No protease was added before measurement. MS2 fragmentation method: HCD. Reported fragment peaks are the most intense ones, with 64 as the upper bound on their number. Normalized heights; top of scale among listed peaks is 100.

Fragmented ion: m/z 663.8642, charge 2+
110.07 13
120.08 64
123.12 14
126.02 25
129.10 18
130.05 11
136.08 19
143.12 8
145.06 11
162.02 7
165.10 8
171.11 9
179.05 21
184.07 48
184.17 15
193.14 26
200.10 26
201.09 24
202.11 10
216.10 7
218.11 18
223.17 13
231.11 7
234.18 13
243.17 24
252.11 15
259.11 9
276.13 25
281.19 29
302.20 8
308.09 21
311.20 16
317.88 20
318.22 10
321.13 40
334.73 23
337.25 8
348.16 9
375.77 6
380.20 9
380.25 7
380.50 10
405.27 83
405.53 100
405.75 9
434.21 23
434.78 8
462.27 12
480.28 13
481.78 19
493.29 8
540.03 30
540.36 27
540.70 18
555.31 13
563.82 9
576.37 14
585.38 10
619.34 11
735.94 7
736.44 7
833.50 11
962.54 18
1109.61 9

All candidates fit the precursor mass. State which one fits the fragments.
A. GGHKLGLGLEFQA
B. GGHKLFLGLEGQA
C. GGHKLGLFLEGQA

It is A, GGHKLGLGLEFQA.

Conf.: very strong
Annotation:
ion	m/z
Imm-H	110.07
Imm-F	120.08
y2-H2O	200.10
y2-NH3	201.09
y2	218.11
b3	252.11
y3-NH3	348.16
b4	380.20
b10^2+	481.78
b5	493.29
b11^2+	555.31
b12^2+	619.34
b9	833.50
b10	962.54
b11	1109.61